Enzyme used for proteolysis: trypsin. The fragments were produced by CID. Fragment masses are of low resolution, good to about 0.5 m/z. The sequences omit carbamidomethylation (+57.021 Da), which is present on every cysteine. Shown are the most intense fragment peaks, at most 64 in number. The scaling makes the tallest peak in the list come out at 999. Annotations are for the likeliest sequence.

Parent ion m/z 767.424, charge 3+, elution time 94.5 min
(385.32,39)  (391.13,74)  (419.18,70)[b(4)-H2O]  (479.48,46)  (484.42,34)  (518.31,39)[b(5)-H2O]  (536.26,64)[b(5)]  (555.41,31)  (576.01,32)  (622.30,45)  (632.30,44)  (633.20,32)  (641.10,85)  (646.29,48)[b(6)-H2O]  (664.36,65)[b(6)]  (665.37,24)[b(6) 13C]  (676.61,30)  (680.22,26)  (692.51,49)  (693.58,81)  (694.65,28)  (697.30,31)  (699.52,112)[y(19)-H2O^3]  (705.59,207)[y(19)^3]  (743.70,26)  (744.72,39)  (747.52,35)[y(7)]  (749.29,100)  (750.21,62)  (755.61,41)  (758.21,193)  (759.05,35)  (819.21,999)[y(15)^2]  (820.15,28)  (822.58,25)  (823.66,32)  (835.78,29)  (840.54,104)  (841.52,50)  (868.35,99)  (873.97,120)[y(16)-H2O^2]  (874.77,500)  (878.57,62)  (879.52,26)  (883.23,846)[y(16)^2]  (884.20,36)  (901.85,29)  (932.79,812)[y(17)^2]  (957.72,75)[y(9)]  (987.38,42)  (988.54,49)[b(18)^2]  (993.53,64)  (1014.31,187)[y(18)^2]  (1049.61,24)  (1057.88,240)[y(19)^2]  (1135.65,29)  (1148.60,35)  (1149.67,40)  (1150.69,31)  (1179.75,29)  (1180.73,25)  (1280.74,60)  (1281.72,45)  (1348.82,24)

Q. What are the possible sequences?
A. ADSYVQPFEIGK(+8)PIVSHVVAK(+8) (prob. 99%)